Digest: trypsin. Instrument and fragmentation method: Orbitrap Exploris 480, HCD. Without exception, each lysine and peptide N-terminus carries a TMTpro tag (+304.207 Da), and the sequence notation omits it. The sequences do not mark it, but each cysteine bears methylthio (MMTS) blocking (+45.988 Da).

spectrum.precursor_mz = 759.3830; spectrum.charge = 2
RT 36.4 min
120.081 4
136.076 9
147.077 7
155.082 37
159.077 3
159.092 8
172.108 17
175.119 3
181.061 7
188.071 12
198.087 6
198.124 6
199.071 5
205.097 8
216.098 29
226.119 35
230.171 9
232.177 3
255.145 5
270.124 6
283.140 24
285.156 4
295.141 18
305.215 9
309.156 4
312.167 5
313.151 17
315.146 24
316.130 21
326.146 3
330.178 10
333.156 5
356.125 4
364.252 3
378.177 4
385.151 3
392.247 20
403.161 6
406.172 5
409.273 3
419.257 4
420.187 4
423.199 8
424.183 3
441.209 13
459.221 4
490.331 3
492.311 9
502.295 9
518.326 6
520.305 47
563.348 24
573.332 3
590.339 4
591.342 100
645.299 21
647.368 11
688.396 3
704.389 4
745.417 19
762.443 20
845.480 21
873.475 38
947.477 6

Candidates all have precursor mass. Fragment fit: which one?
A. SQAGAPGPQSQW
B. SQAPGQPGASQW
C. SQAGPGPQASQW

B; SQAPGQPGASQW. b and y ions matched to peaks: 8 for A, 10 for B and 7 for C.

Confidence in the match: 99%
Fragment matches: 205.097 (y1), 333.156 (y2), 420.187 (y3), 645.299 (y6), 392.247 (b1), 520.305 (b2), 591.342 (b3), 688.396 (b4), 745.417 (b5), 873.475 (b6), 315.146 (y2-H2O), 316.130 (y2-NH3), 403.161 (y3-NH3), 502.295 (b2-H2O), 573.332 (b3-H2O), 364.252 (a1), 492.311 (a2), 563.348 (a3), 845.480 (a6), 155.082 (int(PG)), 159.077 (int(AS)), 198.087 (int(SQ-H2O)), 198.124 (int(QP-CO)), 216.098 (int(SQ)), 226.119 (int(QP)), 283.140 (int(PGQ)), 313.151 (int(PGAS)), 441.209 (int(PGASQ)), 159.092 (imm. W), 305.215 (intact tag)